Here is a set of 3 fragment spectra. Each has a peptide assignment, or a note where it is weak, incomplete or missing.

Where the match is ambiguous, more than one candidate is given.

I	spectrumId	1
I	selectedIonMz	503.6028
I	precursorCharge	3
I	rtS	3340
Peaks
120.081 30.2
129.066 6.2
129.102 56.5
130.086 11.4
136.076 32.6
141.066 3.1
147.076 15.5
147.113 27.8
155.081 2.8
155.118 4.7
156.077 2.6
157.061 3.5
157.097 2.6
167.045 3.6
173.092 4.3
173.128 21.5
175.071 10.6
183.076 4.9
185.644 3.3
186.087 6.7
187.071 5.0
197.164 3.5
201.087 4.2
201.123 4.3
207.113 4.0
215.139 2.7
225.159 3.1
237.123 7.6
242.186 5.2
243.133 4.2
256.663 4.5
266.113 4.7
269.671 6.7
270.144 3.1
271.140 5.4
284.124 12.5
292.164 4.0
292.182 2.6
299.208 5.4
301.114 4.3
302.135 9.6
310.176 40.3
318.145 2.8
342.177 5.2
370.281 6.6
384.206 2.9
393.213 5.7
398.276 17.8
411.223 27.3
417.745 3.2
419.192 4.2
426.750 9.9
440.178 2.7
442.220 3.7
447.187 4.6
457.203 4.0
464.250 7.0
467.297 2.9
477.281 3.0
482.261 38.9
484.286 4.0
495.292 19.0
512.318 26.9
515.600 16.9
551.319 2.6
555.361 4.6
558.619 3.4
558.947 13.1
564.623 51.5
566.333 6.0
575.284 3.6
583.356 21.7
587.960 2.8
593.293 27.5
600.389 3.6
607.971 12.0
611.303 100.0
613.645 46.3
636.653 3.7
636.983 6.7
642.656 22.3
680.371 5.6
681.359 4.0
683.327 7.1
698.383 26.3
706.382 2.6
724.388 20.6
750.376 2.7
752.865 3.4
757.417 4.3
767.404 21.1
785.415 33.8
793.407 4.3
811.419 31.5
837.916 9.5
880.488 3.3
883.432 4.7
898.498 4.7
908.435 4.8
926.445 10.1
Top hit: KLGVNADSIEATYK (confidence 99%)
Bonds covered: 12 of 13
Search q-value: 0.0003
Neutral mass: 1507.787 Da
Order taken from the database: K1-L2
Labelled peaks: y1-H2O = 129.102, y1-NH3 = 130.086, Y immonium = 136.076, y2-NH3²⁺ = 147.076, y1 = 147.113, internal-AT-H2O = 155.081, internal-GV = 157.097, internal-AT = 173.092, internal-SI-CO = 173.128, internal-EA-H2O = 183.076, internal-NA = 186.087, internal-AD = 187.071, internal-EA = 201.087, internal-SI = 201.123, internal-IE-CO = 215.139, b2-NH3 = 225.159, b2 = 242.186, internal-IE = 243.133, b5²⁺ = 256.663, internal-GVN = 271.140, internal-EAT-H2O = 284.124, y2-H2O = 292.164, b6²⁺ = 292.182, b3 = 299.208, internal-NAD = 301.114, internal-EAT = 302.135, y2 = 310.176, internal-GVNA = 342.177, a4 = 370.281, b8-H2O²⁺ = 384.206, b8²⁺ = 393.213, b4 = 398.276, y3 = 411.223, y4-H2O = 464.250, y4 = 482.261, b5-NH3 = 495.292, b5 = 512.318, a6 = 555.361, b6-NH3 = 566.333, b6 = 583.356, y5-H2O = 593.293, y5 = 611.303, b7-H2O = 680.371, b7-NH3 = 681.359, b7 = 698.383, y6-H2O = 706.382, y6 = 724.388, a8 = 757.417, b8-H2O = 767.404, b8 = 785.415, y7-H2O = 793.407, y7 = 811.419, b9-H2O = 880.488, b9 = 898.498, y8-H2O = 908.435, y8 = 926.445

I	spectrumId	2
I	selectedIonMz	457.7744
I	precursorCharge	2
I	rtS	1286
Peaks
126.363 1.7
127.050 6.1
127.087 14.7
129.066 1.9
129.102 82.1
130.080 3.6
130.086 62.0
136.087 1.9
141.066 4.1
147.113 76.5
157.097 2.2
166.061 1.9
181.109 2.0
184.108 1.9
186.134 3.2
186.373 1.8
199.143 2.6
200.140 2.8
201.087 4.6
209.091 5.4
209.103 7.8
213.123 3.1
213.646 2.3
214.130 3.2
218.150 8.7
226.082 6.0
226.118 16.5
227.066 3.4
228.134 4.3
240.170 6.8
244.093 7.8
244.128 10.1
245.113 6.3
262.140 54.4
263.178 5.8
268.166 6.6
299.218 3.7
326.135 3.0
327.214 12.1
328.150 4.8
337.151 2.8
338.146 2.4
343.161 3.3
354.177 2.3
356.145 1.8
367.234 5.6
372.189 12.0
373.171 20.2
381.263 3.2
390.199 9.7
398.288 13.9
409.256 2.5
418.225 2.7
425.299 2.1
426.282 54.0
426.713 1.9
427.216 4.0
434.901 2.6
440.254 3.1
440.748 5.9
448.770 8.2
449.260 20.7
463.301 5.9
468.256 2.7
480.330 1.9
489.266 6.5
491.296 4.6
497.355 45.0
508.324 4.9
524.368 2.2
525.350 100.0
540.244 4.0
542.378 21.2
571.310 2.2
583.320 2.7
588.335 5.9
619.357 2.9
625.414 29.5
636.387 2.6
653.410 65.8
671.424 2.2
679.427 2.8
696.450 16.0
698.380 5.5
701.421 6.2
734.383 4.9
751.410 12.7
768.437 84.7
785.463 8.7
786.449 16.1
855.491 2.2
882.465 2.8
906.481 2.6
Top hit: [Carbamidomethyl]-RLVVQDK (confidence 90%)
Bonds covered: 6 of 6
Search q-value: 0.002
Neutral mass: 913.534 Da
Order taken from the database: none
Labelled peaks: y1-H2O = 129.102, y1-NH3 = 130.086, y1 = 147.113, a1 = 186.134, internal-VV = 199.143, internal-VQ-CO = 200.140, b1 = 214.130, internal-VQ = 228.134, internal-QD = 244.093, y2-H2O = 244.128, y2-NH3 = 245.113, y2 = 262.140, b4²⁺ = 263.178, a2 = 299.218, b2 = 327.214, internal-VQD = 343.161, y3-H2O = 372.189, y3-NH3 = 373.171, y3 = 390.199, a3 = 398.288, b3-NH3 = 409.256, b3 = 426.282, prec-H2O²⁺ = 448.770, prec-NH3²⁺ = 449.260, y4 = 489.266, a4 = 497.355, b4-NH3 = 508.324, b4 = 525.350, y5-NH3 = 571.310, y5 = 588.335, a5 = 625.414, b5-NH3 = 636.387, b5 = 653.410, y6 = 701.421, b6-NH3 = 751.410, b6 = 768.437

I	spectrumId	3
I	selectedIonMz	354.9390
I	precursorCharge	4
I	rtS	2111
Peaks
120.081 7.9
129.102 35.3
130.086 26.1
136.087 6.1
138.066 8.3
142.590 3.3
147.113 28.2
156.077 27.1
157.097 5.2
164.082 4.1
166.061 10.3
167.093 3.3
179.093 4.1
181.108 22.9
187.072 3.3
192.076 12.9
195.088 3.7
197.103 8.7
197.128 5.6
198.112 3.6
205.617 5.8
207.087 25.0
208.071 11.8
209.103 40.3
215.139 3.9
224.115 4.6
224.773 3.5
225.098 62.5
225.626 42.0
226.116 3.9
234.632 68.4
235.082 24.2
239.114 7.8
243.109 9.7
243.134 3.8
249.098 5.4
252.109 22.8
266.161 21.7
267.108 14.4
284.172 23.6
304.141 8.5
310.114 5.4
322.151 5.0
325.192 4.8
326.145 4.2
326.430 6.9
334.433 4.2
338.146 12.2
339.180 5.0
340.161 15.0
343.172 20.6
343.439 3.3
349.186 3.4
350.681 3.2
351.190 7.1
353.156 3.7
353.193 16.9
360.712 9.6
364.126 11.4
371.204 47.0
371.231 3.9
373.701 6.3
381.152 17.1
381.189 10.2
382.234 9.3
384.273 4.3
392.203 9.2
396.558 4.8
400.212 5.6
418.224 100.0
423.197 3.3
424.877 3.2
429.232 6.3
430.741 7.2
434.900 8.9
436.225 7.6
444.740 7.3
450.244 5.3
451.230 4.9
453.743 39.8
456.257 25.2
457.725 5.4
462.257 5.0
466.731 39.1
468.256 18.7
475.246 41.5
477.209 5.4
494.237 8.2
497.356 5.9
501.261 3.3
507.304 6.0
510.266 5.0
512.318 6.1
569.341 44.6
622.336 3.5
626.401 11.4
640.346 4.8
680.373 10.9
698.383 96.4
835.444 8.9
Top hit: [Carbamyl]-AHELIRADPSHK (confidence 80%)
Neutral mass: 1415.727 Da
Labelled peaks: y1-H2O = 129.102, y1-NH3 = 130.086, y2²⁺ = 142.590, y1 = 147.113, a2 = 224.115, y4-H2O²⁺ = 225.626, y4-NH3²⁺ = 226.116, y4²⁺ = 234.632, b2 = 252.109, y2-H2O = 266.161, y2 = 284.172, internal-PSH-H2O = 304.141, internal-PSH = 322.151, y11⁴⁺ = 326.430, internal-RAD = 343.172, prec-NH3⁴⁺ = 350.681, a3 = 353.156, y3-H2O = 353.193, y3 = 371.204, b6-NH3²⁺ = 373.701, b3 = 381.152, y11³⁺ = 434.900, y4-H2O = 450.244, y4-NH3 = 451.230, y8-NH3²⁺ = 453.743, internal-IRAD = 456.257, y8²⁺ = 462.257, b8-NH3²⁺ = 466.731, y4 = 468.256, b8²⁺ = 475.246, b4 = 494.237, internal-ELIR = 512.318

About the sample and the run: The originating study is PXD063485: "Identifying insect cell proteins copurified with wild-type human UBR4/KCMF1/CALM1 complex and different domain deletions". The sample was prepared from Trichoplusia ni. The sample: strain: High Five cells; material: purified recombinant human UBR4/KCMF1/CALM1 complex with copurified insect proteins; extract: HisTrap affinity and size-exclusion purification. The proteins had been digested by trypsin. Spectra were acquired by HCD fragmentation; the instrument was Orbitrap Exploris 480.